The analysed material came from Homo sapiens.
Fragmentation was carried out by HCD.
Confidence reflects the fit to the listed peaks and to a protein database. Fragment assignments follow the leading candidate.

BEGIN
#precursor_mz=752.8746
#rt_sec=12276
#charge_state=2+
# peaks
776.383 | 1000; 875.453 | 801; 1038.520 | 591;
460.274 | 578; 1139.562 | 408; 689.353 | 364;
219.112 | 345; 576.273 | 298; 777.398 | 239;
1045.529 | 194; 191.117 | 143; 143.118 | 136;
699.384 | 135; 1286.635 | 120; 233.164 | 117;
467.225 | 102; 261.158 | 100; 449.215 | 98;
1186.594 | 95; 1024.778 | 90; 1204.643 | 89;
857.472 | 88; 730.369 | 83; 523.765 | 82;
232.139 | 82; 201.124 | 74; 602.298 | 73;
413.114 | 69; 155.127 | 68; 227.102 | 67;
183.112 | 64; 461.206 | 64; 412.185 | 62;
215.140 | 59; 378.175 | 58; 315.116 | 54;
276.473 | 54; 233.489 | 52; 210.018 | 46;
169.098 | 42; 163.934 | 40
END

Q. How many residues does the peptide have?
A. 13 residues long.

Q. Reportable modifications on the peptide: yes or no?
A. No, nothing to report.

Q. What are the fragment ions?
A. 183.112: int SL-H2O, 191.117: a2, 201.124: int SL, 219.112: b2, 232.139: y2, 412.185: int FTY, 449.215: b4-H2O, 467.225: b4, 576.273: y5, 689.353: y6, 776.383: y7, 875.453: y8, 1038.520: y9, 1139.562: y10, 1286.635: y11

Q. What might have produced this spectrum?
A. AFFTYVSLSQEGR 0.99

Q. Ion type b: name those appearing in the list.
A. b2 and b4.